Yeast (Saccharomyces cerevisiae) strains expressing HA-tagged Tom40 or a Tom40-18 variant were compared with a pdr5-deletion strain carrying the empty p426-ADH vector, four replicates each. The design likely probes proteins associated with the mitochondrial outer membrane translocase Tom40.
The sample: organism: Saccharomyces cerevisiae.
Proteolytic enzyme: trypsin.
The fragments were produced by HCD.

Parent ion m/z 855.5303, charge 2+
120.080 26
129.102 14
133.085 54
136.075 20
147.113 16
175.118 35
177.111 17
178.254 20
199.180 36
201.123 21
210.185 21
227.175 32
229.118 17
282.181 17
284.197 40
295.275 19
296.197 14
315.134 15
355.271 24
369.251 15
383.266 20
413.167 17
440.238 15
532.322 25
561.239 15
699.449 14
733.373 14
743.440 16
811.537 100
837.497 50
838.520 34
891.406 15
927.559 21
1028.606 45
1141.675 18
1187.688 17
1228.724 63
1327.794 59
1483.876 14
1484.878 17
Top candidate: LIGVVSLTDIINLLAR - 99%
PTMs: none | Monoisotopic mass: 1709.0451 Da | Mass error: +0.5 ppm | Explained intensity: 41% | Bond coverage: 8 of 15 | Precursor neutral mass: 1709.046 Da | Stretches of unproven order: S6-L7, D9-I10, I11-A15
Peak assignments: 175.118 [y1], 199.180 [a2], 227.175 [b2], 284.197 [b3], 355.271 [a4], 369.251 [int(IGVV)], 383.266 [b4], 699.449 [y6], 927.559 [y8], 1028.606 [y9], 1228.724 [y11], 1327.794 [y12], 1483.876 [y14], 1484.878 [y14+i]